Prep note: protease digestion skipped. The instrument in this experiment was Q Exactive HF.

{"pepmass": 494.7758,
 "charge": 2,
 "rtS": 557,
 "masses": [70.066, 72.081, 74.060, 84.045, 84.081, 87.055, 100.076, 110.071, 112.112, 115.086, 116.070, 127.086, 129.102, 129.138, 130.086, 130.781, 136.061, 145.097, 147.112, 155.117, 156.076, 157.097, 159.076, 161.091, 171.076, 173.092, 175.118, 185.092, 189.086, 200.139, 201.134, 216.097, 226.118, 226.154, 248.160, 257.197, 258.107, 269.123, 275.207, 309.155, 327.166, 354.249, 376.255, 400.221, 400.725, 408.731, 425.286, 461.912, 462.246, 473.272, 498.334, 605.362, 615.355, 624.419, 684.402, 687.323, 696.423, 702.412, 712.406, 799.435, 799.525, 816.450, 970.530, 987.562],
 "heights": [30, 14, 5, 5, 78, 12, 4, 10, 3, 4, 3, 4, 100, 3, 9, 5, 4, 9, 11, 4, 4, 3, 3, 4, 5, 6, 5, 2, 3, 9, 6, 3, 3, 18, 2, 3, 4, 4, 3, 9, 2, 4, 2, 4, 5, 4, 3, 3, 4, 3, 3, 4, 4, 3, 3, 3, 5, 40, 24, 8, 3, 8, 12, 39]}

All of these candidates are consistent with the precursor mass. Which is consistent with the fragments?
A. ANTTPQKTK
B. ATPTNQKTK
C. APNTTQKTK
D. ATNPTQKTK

D fits best.

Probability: 0.99
Assignments: 70.066 is imm(P) | 74.060 is imm(T) | 84.045 is imm(Q-NH3) | 84.081 is imm(K-NH3) | 87.055 is imm(N) | 129.102 is y1-H2O+ | 130.086 is y1-NH3+ | 145.097 is a2+ | 147.112 is y1+ | 173.092 is b2+ | 248.160 is y2+ | 269.123 is b3-H2O+ | 309.155 is int PTQ-H2O | 327.166 is int PTQ | 376.255 is y3+ | 400.221 is y7-NH3++ | 408.731 is y7++ | 605.362 is y5+ | 684.402 is y6-H2O+ | 702.412 is y6+ | 799.435 is y7-NH3+ | 816.450 is y7+